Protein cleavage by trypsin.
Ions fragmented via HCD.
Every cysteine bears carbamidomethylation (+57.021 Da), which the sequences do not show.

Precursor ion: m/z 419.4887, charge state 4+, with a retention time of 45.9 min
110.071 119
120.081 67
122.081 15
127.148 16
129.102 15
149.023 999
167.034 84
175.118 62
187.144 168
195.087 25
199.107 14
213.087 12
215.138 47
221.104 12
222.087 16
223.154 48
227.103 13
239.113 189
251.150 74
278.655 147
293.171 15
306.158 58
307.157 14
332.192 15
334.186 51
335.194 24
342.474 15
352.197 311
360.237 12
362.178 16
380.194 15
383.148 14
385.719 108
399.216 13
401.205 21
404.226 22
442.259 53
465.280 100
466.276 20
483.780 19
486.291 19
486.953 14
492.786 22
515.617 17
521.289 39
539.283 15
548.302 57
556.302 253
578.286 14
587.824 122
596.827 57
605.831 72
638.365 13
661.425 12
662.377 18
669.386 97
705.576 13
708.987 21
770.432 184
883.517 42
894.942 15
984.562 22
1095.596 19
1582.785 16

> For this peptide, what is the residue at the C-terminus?
R = arginine.

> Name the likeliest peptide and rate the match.
LTHLPQ(deam)TLTIHLMR 99%

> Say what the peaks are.
imm H at 110.071, y1 at 175.118, a2 at 187.144, internal PQ(deam)-CO at 199.107, b2 at 215.138, internal TH-H2O at 221.104, internal HL-CO at 223.154, internal PQ(deam) at 227.103, internal TH at 239.113, internal HL at 251.150, y4++ at 278.655, y2 at 306.158, b3-H2O at 334.186, y5++ at 335.194, b3 at 352.197, y6++ at 385.719, y10+++ at 404.226, y7++ at 442.259, b4 at 465.280, y8-H2O++ at 483.780, y8++ at 492.786, y13+++ at 521.289, y9-H2O++ at 548.302, y4 at 556.302, y10-H2O++ at 596.827, y10++ at 605.831, y11++ at 662.377, y5 at 669.386, y6 at 770.432, y7 at 883.517, y8 at 984.562, y9-H2O at 1095.596

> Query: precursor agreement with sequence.
Computed m/z 419.4895, giving -1.8 ppm error.

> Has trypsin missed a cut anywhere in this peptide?
None present.